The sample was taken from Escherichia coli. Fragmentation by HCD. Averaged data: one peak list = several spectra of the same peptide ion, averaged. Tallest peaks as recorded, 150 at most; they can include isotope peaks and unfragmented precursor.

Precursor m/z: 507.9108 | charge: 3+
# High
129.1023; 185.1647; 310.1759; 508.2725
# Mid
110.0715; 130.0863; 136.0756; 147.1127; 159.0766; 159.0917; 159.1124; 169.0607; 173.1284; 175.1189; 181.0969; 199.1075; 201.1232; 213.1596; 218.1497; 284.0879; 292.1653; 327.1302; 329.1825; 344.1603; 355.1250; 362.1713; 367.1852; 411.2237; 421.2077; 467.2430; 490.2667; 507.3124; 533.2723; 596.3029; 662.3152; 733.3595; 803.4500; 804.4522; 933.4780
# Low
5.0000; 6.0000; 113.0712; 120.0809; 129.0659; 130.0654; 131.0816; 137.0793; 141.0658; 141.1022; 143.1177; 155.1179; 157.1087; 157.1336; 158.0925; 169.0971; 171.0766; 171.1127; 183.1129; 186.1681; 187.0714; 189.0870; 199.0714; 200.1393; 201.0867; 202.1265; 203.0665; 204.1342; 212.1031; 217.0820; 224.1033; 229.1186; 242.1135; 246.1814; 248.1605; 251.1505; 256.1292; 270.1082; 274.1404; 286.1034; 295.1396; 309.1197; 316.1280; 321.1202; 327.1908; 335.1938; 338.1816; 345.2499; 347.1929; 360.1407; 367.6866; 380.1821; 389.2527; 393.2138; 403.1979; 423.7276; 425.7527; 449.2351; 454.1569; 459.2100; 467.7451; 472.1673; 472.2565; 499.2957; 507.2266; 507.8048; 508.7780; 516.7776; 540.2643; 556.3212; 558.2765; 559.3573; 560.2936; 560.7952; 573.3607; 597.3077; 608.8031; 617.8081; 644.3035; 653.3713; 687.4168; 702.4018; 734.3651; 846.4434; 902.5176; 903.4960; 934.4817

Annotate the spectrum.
[(110.0715, "H immonium"), (120.0809, "F immonium"), (129.1023, "y1-H2O"), (130.0863, "y1-NH3"), (147.1127, "y1"), (159.0766, "a2"), (169.0607, "b2-H2O"), (187.0714, "b2"), (248.1605, "y2"), (256.1292, "int(SVS-H2O)"), (270.1082, "b3-H2O"), (274.1404, "int(SVS)"), (335.1938, "y3"), (338.1816, "int(SIH)"), (367.1852, "y6^2+"), (367.6866, "y6^2+ isotope"), (423.7276, "y7^2+"), (449.2351, "y4"), (467.2430, "y8^2+"), (467.7451, "y8^2+ isotope"), (472.1673, "b5-H2O"), (516.7776, "y9^2+"), (560.2936, "y10^2+"), (560.7952, "y10^2+ isotope"), (596.3029, "y5"), (597.3077, "y5 isotope"), (608.8031, "y11-H2O^2+"), (617.8081, "y11^2+"), (733.3595, "y6"), (734.3651, "y6 isotope"), (846.4434, "y7"), (933.4780, "y8"), (934.4817, "y8 isotope")]

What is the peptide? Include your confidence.
#1 EGTDSVSIHFNSTK: 99%

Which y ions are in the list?
y1, y2, y3, y4, y5, y6, y7, y8, y9, y10 and y11.

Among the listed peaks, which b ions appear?
b2.

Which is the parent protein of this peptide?
Phosphotransferase RcsD (rcsD, P39838), residues 265 to 278.